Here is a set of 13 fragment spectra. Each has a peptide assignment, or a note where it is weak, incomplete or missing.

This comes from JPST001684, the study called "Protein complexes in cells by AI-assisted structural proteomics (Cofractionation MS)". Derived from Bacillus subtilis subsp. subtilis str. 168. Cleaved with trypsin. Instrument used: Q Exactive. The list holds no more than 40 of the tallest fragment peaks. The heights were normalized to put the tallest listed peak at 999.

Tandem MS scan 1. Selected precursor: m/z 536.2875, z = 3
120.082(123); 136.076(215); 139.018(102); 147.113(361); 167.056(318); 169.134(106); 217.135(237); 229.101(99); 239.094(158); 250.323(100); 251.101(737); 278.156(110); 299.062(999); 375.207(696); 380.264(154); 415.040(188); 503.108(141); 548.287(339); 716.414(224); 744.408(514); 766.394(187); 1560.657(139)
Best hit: DYLRPVPFMLPMK [almost certain]
Peak assignments: 120.082 (immonium F), 136.076 (immonium Y), 147.113 (y1), 229.101 (internal PM), 251.101 (a2), 278.156 (y2), 375.207 (y3), 548.287 (b4), 716.414 (a6), 744.408 (b6), 766.394 (y6)

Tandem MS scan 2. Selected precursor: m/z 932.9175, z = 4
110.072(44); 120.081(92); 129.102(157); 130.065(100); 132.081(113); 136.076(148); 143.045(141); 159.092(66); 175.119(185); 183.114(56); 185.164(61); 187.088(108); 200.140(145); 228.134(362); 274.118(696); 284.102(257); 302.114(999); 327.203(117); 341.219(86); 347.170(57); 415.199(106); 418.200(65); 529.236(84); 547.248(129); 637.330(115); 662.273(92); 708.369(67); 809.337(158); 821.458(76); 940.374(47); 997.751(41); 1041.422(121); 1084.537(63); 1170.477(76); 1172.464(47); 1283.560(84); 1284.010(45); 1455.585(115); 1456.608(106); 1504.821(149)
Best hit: DWINLVYSTAHTFFYDDGKGDIETMFDEAGDR [highly likely]
Peak assignments: 110.072 (immonium H), 120.081 (immonium F), 136.076 (immonium Y), 159.092 (immonium W), 175.119 (y1), 200.140 (internal IN-28), 228.134 (internal IN), 274.118 (a2), 284.102 (b2-18), 302.114 (b2), 327.203 (internal NLV), 341.219 (internal INL), 347.170 (y3), 415.199 (b3), 418.200 (y4), 529.236 (b4), 547.248 (y5), 662.273 (y6), 809.337 (y7), 940.374 (y8), 1041.422 (y9), 1170.477 (y10), 1283.560 (y11), 1455.585 (y13)

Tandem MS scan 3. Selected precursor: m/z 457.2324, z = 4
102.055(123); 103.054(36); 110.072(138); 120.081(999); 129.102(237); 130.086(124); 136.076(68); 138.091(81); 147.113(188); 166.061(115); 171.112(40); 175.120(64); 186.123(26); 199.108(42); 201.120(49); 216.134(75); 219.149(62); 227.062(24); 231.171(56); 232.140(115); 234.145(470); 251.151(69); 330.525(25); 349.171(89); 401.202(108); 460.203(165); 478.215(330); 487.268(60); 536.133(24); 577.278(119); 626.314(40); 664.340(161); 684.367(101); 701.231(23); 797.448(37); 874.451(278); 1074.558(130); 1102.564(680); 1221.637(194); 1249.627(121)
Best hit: REGFIRDVEFVEDSK [almost certain]
Peak assignments: 102.055 (immonium E), 120.081 (immonium F), 129.102 (y1-18), 130.086 (y1-17), 147.113 (y1), 216.134 (y2-18), 234.145 (y2), 349.171 (y3), 460.203 (y4-18), 478.215 (y4), 487.268 (b8^2), 577.278 (y5), 874.451 (b7), 1102.564 (b9), 1221.637 (a10), 1249.627 (b10)

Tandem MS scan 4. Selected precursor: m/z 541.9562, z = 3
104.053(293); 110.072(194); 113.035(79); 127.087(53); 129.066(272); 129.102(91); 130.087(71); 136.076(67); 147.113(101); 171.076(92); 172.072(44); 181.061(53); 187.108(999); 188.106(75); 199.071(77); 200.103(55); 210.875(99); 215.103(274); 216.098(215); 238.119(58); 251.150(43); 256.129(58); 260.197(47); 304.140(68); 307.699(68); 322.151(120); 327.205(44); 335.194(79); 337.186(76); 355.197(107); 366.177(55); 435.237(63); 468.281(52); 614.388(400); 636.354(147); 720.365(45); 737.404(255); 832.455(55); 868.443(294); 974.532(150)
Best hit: TNPSHIAASMPGTVIK [highly likely]
Peak assignments: 104.053 (immonium M), 110.072 (immonium H), 129.102 (y1-18), 130.087 (y1-17), 147.113 (y1), 199.071 (b2-17), 216.098 (b2), 238.119 (internal PGT-18), 256.129 (internal PGT), 260.197 (y2), 304.140 (internal PSH-18), 307.699 (y6^2), 322.151 (internal PSH), 355.197 (internal PGTV), 435.237 (internal PSHI), 468.281 (internal PGTVI), 614.388 (y6), 832.455 (y8), 974.532 (y10)

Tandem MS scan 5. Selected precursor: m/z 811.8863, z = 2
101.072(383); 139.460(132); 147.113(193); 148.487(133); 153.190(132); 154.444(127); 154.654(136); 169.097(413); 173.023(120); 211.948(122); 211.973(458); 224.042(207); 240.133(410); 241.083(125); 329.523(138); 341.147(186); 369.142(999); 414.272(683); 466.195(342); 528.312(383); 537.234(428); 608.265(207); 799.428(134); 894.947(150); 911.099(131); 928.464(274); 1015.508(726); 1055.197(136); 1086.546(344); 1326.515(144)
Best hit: [Gln->pyro-Glu]-QEQPAASEAAENPVAK [almost certain]
Peak assignments: 101.072 (immonium Q), 147.113 (y1), 169.097 (internal PA), 240.133 (internal PAA), 241.083 (b2), 341.147 (a3), 369.142 (b3), 414.272 (y4), 466.195 (b4), 528.312 (y5), 537.234 (b5), 608.265 (b6), 799.428 (y8), 1015.508 (y10), 1086.546 (y11)

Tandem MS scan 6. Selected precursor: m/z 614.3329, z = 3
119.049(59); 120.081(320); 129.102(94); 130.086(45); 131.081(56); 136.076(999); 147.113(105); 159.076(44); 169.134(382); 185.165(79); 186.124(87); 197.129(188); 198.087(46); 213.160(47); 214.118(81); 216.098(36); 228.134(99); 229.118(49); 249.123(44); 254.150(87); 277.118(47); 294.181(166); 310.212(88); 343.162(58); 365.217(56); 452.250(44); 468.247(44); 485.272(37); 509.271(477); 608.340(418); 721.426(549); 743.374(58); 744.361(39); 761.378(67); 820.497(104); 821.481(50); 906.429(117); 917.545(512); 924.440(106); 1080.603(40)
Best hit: GTLNVEFYPVLVGSAFK [almost certain]
Peak assignments: 120.081 (immonium F), 129.102 (y1-18), 130.086 (y1-17), 131.081 (a2), 136.076 (immonium Y), 147.113 (y1), 159.076 (b2), 169.134 (internal PV-28), 185.165 (internal VL-28), 186.124 (internal NV-28), 197.129 (internal PV), 198.087 (internal GSA-18), 213.160 (internal VL), 214.118 (internal NV), 216.098 (internal GSA), 228.134 (internal LN), 229.118 (internal VE), 249.123 (internal EF-28), 254.150 (b3-18), 277.118 (internal EF), 294.181 (y2), 310.212 (internal PVL), 343.162 (internal NVE), 365.217 (y3), 452.250 (y4), 468.247 (b5-17), 485.272 (b5), 509.271 (y5), 608.340 (y6), 721.426 (y7), 743.374 (b7-18), 744.361 (b7-17), 761.378 (b7), 820.497 (y8), 906.429 (b8-18), 917.545 (y9), 924.440 (b8), 1080.603 (y10)

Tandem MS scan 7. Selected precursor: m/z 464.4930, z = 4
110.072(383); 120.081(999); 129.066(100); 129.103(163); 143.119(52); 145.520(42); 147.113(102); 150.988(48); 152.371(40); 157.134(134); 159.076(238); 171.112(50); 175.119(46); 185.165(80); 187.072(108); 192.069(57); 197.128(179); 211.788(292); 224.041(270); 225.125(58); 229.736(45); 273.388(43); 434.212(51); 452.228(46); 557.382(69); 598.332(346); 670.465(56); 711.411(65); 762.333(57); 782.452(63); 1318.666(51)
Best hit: QIGIHDDFFALGGHSLK [highly likely]
Peak assignments: 110.072 (immonium H), 120.081 (immonium F), 129.103 (y1-18), 143.119 (internal IG-28), 147.113 (y1), 171.112 (internal IG), 225.125 (b2-17), 598.332 (y6), 711.411 (y7), 762.333 (b7-17), 782.452 (y8)

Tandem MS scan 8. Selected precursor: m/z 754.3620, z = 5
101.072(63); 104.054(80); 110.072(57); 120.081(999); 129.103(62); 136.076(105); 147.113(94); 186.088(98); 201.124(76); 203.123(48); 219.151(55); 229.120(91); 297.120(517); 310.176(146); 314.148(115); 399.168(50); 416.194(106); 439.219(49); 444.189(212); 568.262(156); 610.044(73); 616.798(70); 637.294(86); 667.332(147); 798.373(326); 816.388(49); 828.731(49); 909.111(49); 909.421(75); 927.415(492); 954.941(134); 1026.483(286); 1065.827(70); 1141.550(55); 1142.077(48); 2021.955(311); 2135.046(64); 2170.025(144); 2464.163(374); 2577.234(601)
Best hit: QGQFLGC[+71.0371]SFHPELTEDHRVTQLFVEMVEEYK [highly likely]
Peak assignments: 101.072 (a1), 104.054 (immonium M), 110.072 (immonium H), 120.081 (immonium F), 129.103 (y1-18), 136.076 (immonium Y), 147.113 (y1), 186.088 (b2), 201.124 (internal VT), 229.120 (internal VE), 297.120 (b3-17), 310.176 (y2), 314.148 (b3), 439.219 (y3), 444.189 (b4-17), 568.262 (y4), 637.294 (b11^2), 667.332 (y5), 798.373 (y6), 927.415 (y7), 1026.483 (y8), 2464.163 (b21-18), 2577.234 (b22-18)

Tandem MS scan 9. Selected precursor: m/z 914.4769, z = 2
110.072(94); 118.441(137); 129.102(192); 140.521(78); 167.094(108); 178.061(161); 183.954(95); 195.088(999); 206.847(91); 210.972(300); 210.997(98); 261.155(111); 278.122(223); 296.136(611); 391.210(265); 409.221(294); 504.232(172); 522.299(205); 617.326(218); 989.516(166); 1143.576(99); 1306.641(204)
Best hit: GHTLITTDGTTLLGADNK [highly likely]
Peak assignments: 110.072 (immonium H), 129.102 (y1-18), 167.094 (a2), 195.088 (b2), 261.155 (y2), 278.122 (b3-18), 296.136 (b3), 391.210 (b4-18), 409.221 (b4), 504.232 (y5), 522.299 (b5), 617.326 (y6), 989.516 (y10), 1306.641 (y13)

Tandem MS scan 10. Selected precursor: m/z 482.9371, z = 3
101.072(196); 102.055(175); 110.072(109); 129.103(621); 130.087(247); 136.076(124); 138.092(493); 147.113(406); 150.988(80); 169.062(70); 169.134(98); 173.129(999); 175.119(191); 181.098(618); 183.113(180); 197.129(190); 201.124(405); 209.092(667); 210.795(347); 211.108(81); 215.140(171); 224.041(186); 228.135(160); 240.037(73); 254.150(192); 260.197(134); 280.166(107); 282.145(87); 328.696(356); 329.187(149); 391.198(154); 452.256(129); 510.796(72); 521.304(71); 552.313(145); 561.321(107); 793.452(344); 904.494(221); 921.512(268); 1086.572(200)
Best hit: EPVTVQIQNYKK [almost certain]
Peak assignments: 101.072 (immonium Q), 102.055 (a1), 129.103 (y1-18), 130.087 (y1-17), 136.076 (immonium Y), 147.113 (y1), 209.092 (b2-18), 510.796 (y8^2), 552.313 (y4), 561.321 (y9^2), 793.452 (y6), 904.494 (y7-17), 921.512 (y7)

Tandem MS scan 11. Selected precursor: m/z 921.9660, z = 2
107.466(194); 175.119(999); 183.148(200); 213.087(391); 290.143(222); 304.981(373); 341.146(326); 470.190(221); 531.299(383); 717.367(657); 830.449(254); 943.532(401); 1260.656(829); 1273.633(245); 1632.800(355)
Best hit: LPDQESTELIWQIDR [almost certain]
Peak assignments: 175.119 (y1), 183.148 (a2), 213.087 (internal PD), 290.143 (y2), 341.146 (internal PDQ), 470.190 (internal PDQE), 717.367 (y5), 830.449 (y6), 943.532 (y7), 1260.656 (y10), 1632.800 (y13)

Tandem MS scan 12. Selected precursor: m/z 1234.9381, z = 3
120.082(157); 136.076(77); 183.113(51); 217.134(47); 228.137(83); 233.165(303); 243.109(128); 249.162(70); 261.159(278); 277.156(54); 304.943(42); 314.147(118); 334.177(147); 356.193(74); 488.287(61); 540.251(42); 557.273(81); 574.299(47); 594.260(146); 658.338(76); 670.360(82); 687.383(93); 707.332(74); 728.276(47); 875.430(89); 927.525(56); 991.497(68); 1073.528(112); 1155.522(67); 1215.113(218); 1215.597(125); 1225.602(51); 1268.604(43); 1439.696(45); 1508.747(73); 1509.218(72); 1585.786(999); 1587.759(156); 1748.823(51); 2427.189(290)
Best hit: IFLNQAPFSFDLSVM[+15.9949]DLYPC[+71.0371]LQSGGTLHC[+71.0371]VTK [about even]
Peak assignments: 120.082 (immonium F), 136.076 (immonium Y), 233.165 (a2), 243.109 (internal NQ), 249.162 (internal LY-28), 261.159 (b2), 277.156 (internal LY), 314.147 (internal NQA), 356.193 (internal LNQ), 488.287 (b4), 594.260 (internal PFSFD), 658.338 (y5), 670.360 (b6-17), 687.383 (b6), 1073.528 (y10), 1585.786 (y14)

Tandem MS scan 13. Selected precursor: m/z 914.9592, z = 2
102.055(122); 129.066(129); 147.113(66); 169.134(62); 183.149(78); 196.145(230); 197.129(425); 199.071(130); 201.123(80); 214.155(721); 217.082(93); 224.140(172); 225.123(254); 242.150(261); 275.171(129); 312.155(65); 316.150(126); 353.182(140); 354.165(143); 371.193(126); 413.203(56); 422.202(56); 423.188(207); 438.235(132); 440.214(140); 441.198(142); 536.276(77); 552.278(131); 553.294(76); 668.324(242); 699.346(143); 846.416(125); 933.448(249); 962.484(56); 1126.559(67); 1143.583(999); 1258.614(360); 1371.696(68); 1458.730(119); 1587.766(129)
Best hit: QIESLDPLSFFNYGAK [almost certain]
Peak assignments: 102.055 (immonium E), 129.066 (internal GA), 147.113 (y1), 199.071 (internal ES-18), 201.123 (y2-17), 214.155 (a2), 217.082 (internal ES), 224.140 (b2-18), 225.123 (b2-17), 242.150 (b2), 275.171 (y3), 316.150 (internal SLD), 353.182 (b3-18), 354.165 (b3-17), 371.193 (b3), 413.203 (internal SLDP), 438.235 (y4), 440.214 (b4-18), 441.198 (b4-17), 552.278 (y5), 553.294 (b5-18), 668.324 (b6-18), 699.346 (y6), 846.416 (y7), 933.448 (y8), 1126.559 (y10-17), 1143.583 (y10), 1258.614 (y11), 1371.696 (y12), 1458.730 (y13), 1587.766 (y14)